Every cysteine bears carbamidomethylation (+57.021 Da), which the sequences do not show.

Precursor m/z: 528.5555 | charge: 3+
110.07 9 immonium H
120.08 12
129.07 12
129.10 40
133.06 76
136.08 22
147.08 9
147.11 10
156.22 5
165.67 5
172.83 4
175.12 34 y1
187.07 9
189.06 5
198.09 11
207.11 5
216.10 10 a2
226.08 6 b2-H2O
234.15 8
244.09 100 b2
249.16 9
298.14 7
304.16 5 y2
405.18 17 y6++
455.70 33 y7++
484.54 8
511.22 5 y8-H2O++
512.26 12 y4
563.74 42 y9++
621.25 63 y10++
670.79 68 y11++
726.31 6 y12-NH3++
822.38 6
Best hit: N[Deamidated]QVDSETHCHAER
Chance of being right: 0.65
Competing matches: NQ[Deamidated]VDSETHCHAER [0.35]
The doubt is over which residue is modified.
Source protein: DNA dC->dU-editing enzyme APOBEC-3C (APOBEC3C, Q9NRW3) | Protein positions: 57-69

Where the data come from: In terms of species, the sample is from Homo sapiens. Sample details: material: cord blood-derived erythroid cells; fraction: SCX fraction 2; method: Q Exactive, label-free. Protein digestion was performed with trypsin. MS2 fragmentation method: HCD.